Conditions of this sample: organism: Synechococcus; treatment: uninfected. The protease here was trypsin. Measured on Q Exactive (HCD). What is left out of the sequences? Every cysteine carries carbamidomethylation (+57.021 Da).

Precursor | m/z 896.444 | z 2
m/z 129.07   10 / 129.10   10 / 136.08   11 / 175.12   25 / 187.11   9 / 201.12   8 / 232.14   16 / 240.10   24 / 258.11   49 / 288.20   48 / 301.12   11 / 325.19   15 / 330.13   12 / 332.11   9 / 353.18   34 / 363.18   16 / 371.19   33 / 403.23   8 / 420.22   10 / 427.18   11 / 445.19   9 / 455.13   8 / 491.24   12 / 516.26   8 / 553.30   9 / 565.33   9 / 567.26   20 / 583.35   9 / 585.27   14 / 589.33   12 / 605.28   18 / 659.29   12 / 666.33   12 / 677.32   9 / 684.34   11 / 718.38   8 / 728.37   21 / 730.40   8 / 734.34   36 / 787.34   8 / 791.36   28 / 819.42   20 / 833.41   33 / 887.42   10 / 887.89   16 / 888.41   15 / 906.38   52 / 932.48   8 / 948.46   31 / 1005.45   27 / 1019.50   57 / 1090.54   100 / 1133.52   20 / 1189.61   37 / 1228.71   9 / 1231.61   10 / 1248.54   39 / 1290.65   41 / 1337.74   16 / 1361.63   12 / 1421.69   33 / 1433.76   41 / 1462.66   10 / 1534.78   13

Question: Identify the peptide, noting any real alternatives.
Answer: EQIMTVAAETESVDIR (prob. 99%)

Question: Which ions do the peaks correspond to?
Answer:
175.12 y1
187.11 internal SV
201.12 internal TV
240.10 b2-18
258.11 b2
288.20 y2
353.18 b3-18
371.19 b3
403.23 y3
585.27 b5-18
589.33 y5
684.34 b6-18
718.38 y6
819.42 y7
948.46 y8
1019.50 y9
1090.54 y10
1189.61 y11
1290.65 y12
1421.69 y13
1534.78 y14

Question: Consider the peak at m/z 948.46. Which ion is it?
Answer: At m/z 948.46: y8, corresponding to the last 8 residues (ETESVDIR), charge 1+.

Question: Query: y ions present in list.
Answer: y1, y2, y3, y5, y6, y7, y8, y9, y10, y11, y12, y13 and y14.